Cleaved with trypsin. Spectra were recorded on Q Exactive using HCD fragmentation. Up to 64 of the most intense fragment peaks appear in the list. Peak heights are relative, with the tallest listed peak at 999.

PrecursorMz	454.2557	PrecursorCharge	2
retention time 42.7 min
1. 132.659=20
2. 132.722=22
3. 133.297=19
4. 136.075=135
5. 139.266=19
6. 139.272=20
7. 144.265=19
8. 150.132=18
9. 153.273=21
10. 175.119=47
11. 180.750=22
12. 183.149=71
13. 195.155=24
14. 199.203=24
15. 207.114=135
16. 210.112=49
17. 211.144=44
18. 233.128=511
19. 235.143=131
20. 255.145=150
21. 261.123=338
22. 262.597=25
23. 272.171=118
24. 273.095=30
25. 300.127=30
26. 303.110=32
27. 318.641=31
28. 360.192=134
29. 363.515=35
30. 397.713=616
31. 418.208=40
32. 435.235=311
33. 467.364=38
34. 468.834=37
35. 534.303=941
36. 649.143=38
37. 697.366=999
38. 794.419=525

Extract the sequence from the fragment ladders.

In neutral form, the 2+ precursor at m/z 454.2557 has a mass of 906.497 Da.

y series, reading in from the C-terminus, initial value water plus a proton (19.018):
y1 175.119: +156.101 = R
y2 272.171: +97.052 = P
y3 435.235: +163.064 = Y
y4 534.303: +99.068 = V
y5 697.366: +163.063 = Y
y6 794.419: +97.053 = P
Whole peptide (MH+) minus the last y ion: 113.09 = L/I

Sequence matched: IPYVYPR (theoretical mass 906.496 Da). The masses do not tell L from I, so that choice is not read from the ladders.

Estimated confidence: very high
Fragment annotation: 175.119 y1, 272.171 y2, 435.235 y3, 534.303 y4, 697.366 y5, 794.419 y6, 397.713 y6++, 211.144 b2, 255.145 y2-NH3, 418.208 y3-NH3, 183.149 a2, 233.128 int(PY-CO), 261.123 int(PY), 360.192 int(PYV), 136.075 imm Y